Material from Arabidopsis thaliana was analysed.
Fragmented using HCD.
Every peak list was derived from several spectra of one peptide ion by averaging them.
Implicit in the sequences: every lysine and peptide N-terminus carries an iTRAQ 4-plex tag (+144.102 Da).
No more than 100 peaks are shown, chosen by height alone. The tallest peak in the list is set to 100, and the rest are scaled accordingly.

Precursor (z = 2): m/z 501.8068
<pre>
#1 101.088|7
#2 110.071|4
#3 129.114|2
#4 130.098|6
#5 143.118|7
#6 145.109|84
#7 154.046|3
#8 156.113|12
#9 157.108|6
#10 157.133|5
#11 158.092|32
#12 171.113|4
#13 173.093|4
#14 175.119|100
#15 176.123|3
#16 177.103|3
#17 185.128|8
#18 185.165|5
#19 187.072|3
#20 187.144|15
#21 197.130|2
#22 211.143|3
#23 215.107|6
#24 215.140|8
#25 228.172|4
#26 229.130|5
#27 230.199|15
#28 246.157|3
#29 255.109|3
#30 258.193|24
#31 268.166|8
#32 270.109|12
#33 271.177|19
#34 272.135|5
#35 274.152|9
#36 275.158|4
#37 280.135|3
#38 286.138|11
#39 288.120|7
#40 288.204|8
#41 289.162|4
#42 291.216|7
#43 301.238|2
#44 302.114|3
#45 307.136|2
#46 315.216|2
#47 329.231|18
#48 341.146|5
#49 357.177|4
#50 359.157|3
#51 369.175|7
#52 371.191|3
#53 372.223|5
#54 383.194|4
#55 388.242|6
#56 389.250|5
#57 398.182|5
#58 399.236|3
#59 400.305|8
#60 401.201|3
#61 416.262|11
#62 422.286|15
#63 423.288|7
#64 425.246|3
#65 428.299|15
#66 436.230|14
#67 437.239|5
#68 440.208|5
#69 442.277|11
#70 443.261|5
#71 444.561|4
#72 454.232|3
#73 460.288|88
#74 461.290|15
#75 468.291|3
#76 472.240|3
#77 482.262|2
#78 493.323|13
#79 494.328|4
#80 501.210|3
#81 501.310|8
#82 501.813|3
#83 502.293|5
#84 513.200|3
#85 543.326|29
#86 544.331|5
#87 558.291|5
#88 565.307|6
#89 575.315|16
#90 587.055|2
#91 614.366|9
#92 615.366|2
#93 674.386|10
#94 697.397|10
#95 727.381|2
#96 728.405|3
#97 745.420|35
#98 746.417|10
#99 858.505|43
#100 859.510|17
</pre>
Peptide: LAVDATLR (confident, 99%)
PTMs: only the fixed ones
Elemental formula: C41[13C]3H79N12[15N]O13
Protein match: Magnesium-chelatase subunit ChlD, chloroplastic (CHLD, Q9SJE1)
Protein positions: 512-519
Organism: Arabidopsis thaliana
Annotated peaks:
| m/z | ion |
|---|---|
| 175.119 | y1 |
| 460.288 | y4 |
| 145.109 | whole tag |
| 745.420 | y7 |
| 158.092 | y1-NH3 |
| 543.326 | b4 |
| 258.193 | b1 |
| 271.177 | y2-NH3 |
| 329.231 | b2 |
| 575.315 | y5 |
| 230.199 | a1 |
| 461.290 | y4 iso1 |
| 428.299 | b3 |
| 187.144 | TL-CO internal |
| 270.109 | DAT-H2O internal |
| 442.277 | y4-H2O |
| 286.138 | AVD internal |
| 697.397 | b6-H2O |
| 674.386 | y6 |
| 746.417 | y7 iso1 |
| 614.366 | b5 |
| 215.140 | TL internal |
| 400.305 | a3 |
| 288.204 | y2 |
| 288.120 | DAT internal |
| 143.118 | AV-CO internal |
| 157.108 | y1-H2O |
| 215.107 | VD internal |
| 443.261 | y4-NH3 |
| 372.223 | y3-NH3 |
| 544.331 | b4 iso1 |
| 389.250 | y3 |
| 558.291 | y5-NH3 |
| 171.113 | AV internal |
| 173.093 | AT internal |
| 357.177 | AVDA internal |
| 401.201 | DATL internal |
| 176.123 | y1 iso1 |
| 187.072 | DA internal |
| 501.813 | prec²⁺ |
| 129.114 | imm R |
| 301.238 | a2 |
| 197.130 | TL-H2O internal |
| 615.366 | b5 iso1 |